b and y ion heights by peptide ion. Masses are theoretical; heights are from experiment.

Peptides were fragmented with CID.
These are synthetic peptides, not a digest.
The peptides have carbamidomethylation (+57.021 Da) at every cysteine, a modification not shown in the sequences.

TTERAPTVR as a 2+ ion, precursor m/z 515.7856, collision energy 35
175.119=60 y1
203.103=6 b2
236.648=3 y4 2+
272.166=3 y5 2+
274.187=6 y2
280.145=1 b5 2+
332.145=3 b3
350.217=100 y6 2+
375.235=3 y3
414.738=13 y7 2+
428.730=11 b8 2+
465.262=10 y8 2+
472.288=65 y4
488.246=42 b4
543.325=57 y5
559.283=19 b5
656.336=5 b6
699.426=4 y6
757.384=20 b7
828.469=21 y7
856.452=68 b8

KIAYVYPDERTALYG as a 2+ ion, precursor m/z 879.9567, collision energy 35
313.223=6 b3
352.187=1 y3
405.211=1 y7 2+
418.239=1 b7 2+
423.224=1 y4
476.287=10 b4
511.251=1 y9 2+
524.271=1 y5
540.274=1 b9 2+
575.355=38 b5
592.783=1 y10 2+
618.325=1 b10 2+
642.317=1 y11 2+
680.373=10 y6
704.367=11 b12 2+
723.849=1 y12 2+
738.419=50 b6
759.367=1 y13 2+
760.909=55 b13 2+
809.415=80 y7
815.909=1 y14 2+
835.471=3 b7
842.441=57 b14 2+
924.442=6 y8
950.498=47 b8
1021.495=93 y9
1079.541=5 b9
1184.558=100 y10
1235.642=2 b10
1283.627=29 y11
1336.690=1 b11
1407.727=2 b12
1446.690=13 y12
1517.727=17 y13
1520.811=2 b13
1630.811=6 y14

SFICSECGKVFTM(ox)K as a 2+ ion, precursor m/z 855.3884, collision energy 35
294.148=11 y2
348.192=18 b3
395.196=26 y3
508.222=7 b4
535.226=1 b9 2+
542.264=48 y4
558.265=11 y9 2+
595.254=27 b5
601.781=12 y10 2+
641.333=40 y5
658.294=4 b11 2+
681.796=53 y11 2+
724.297=27 b6
738.338=71 y12 2+
769.428=12 y6
782.336=25 b13 2+
826.449=100 y7
884.328=5 b7
941.349=11 b8
986.480=70 y8
1069.444=28 b9
1115.522=26 y9
1168.513=77 b10
1202.554=50 y10
1315.581=51 b11
1362.585=46 y11
1416.629=30 b12
1475.669=5 y12
1563.664=12 b13

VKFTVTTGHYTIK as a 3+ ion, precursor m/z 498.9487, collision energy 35
147.113=1 y1
181.126=1 y3 2+
228.171=6 b2
260.197=1 y2
288.181=1 b5 2+
331.187=1 y5 2+
338.705=1 b6 2+
359.698=1 y6 2+
361.245=1 y3
375.239=2 b3
389.229=1 b7 2+
410.222=2 y7 2+
417.740=1 b8 2+
460.745=5 y8 2+
476.287=1 b4
510.280=5 y9 2+
524.308=2 y4
560.803=8 y10 2+
567.801=1 b10 2+
575.355=1 b5
634.338=100 y11 2+
661.367=2 y5
674.867=4 b12 2+
676.403=1 b6
698.385=10 y12 2+
718.388=3 y6
777.451=1 b7
819.436=2 y7
834.472=1 b8
920.484=2 y8
971.531=1 b9
1019.552=1 y9
1235.642=1 b11

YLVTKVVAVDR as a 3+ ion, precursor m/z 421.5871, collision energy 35
175.119=1 y1
195.111=1 y3 2+
230.629=2 y4 2+
277.155=18 b2
280.164=2 y5 2+
290.146=2 y2
303.186=1 b5 2+
329.698=2 y6 2+
352.721=2 b6 2+
376.223=2 b3
389.214=6 y3
393.745=3 y7 2+
402.255=4 b7 2+
437.773=1 b8 2+
444.269=9 y8 2+
460.251=11 y4
477.271=1 b4
487.308=1 b9 2+
493.803=100 y9 2+
544.821=1 b10 2+
550.345=7 y10 2+
559.320=4 y5
605.366=1 b5
658.388=2 y6
704.434=3 b6
786.483=1 y7
803.503=1 b7
874.540=1 b8
887.531=1 y8
973.608=1 b9

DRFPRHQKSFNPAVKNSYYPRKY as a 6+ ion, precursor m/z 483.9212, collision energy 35
155.592=1 y2 2+
156.097=1 y3 3+
182.081=4 y1
188.448=1 y4 3+
210.106=1 b3 2+
270.477=1 b6 3+
272.135=2 b2
282.169=7 y4 2+
297.157=1 y6 3+
310.176=2 y2
313.163=3 b7 3+
326.168=1 y7 3+
336.682=4 b5 2+
355.862=32 b8 3+
363.700=13 y5 2+
364.182=13 y8 3+
384.872=8 b9 3+
405.212=38 b6 2+
406.880=9 y9 3+
419.204=3 b3
433.895=6 b10 3+
439.903=10 y10 3+
445.232=11 y6 2+
463.582=4 y11 3+
466.277=100 y3
469.241=16 b7 2+
471.909=38 b11 3+
488.748=5 y7 2+
504.260=10 b12 3+
533.289=54 b8 2+
533.947=38 y13 3+
545.769=63 y8 2+
563.330=62 y4
582.970=10 y14 3+
603.660=13 b15 3+
609.817=19 y9 2+
641.675=12 b16 3+
650.339=16 b10 2+
659.351=52 y10 2+
670.685=5 b17 3+
672.358=4 b5
694.870=6 y11 2+
697.365=1 y17 3+
707.360=16 b11 2+
725.040=7 b18 3+
726.393=16 y5
743.396=35 y12 2+
779.394=1 b19 3+
791.405=12 b13 2+
795.085=1 y19 3+
800.418=9 y13 2+
809.417=1 b6
811.745=1 b20 3+
827.436=2 y20 3+
840.940=18 b14 2+
873.952=1 y14 2+
876.459=1 y21 3+
889.457=4 y6
906.477=1 b22 3+
917.468=1 y15 2+
928.493=1 y22 3+
937.475=1 b7
962.008=1 b16 2+
976.489=3 y7
1005.524=1 b17 2+
1045.545=1 y17 2+
1090.532=3 y8
1218.627=1 y9

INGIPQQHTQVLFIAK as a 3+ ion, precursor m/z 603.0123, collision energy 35
218.150=1 y2
228.134=2 b2
285.156=5 b3
296.197=1 y5 2+
331.234=1 y3
398.240=4 b4
444.738=1 b8 2+
460.284=1 y8 2+
478.302=1 y4
495.262=1 b9 2+
495.293=1 b5
528.814=1 y9 2+
559.291=1 b10 2+
591.386=6 y5
592.843=1 y10 2+
608.825=1 b11 2+
623.351=1 b6
656.872=1 y11 2+
665.367=1 b12 2+
690.455=1 y6
705.399=100 y12 2+
738.902=1 b13 2+
751.410=1 b7
761.941=5 y13 2+
790.451=21 y14 2+
795.444=1 b14 2+
818.513=1 y7
830.962=3 b15 2+
847.473=7 y15 2+
888.469=1 b8
919.561=1 y8
989.516=1 b9
1056.620=1 y9
1117.575=1 b10
1184.679=1 y10
1216.643=1 b11
1409.790=1 y12

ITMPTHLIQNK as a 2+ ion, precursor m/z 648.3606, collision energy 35
215.139=7 b2
261.156=9 y2
341.173=1 b6 2+
346.180=2 b3
376.724=8 y6 2+
389.214=13 y3
427.248=6 y7 2+
443.232=1 b4
454.257=1 b8 2+
475.775=90 y8 2+
502.298=20 y4
518.286=8 b9 2+
541.295=80 y9 2+
544.280=4 b5
575.308=9 b10 2+
591.819=34 y10 2+
615.382=16 y5
681.339=6 b6
752.441=11 y6
794.423=11 b7
853.489=7 y7
907.507=15 b8
950.542=100 y8
1035.566=12 b9
1081.582=16 y9
1149.609=9 b10
1182.630=2 y10